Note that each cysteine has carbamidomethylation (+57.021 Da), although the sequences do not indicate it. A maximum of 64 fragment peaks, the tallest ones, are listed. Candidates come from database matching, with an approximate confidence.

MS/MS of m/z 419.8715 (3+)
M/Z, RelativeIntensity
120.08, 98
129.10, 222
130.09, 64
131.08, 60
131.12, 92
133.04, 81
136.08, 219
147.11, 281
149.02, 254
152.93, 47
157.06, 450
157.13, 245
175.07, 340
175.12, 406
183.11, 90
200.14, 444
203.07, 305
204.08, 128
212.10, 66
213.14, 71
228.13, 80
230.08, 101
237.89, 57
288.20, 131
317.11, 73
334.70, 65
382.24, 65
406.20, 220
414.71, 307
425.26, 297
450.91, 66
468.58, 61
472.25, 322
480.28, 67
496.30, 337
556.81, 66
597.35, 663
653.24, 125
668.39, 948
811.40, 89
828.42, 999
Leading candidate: SDNICATAHLR
Assignment confidence: 99%
PTMs: only the fixed ones
Theoretical neutral mass: 1256.5932 Da
Precursor mass error: -0.4 ppm
Protein: NEDD4 family-interacting protein 1-like isoform X1 (LOC113499815, A0A7E5W6B9)
Fragment annotation: y1 175.12; y2 288.20; y3 425.26; y3++ 213.14; y4 496.30; y5 597.35; y6 668.39; y6++ 334.70; y7 828.42; y7++ 414.71; b2 203.07; b3 317.11; y7-NH3++ 406.20; a2 175.07; int(NI-CO) 200.14; int(NI) 228.13; int(DN) 230.08; immonium C(cam) 133.04

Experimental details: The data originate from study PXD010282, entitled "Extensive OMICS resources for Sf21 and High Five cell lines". The study covers Spodoptera frugiperda and Trichoplusia ni. Conditions of this sample: strain: High Five; material: cells; extract: tryptic peptides, high pH reversed-phase prefractionated; method: MaxQuant Andromeda peak list, HCD FTMS. Peptides were produced with trypsin as the protease. Multiply charged fragments may be listed at their singly charged m/z, since the data were charge-deconvoluted.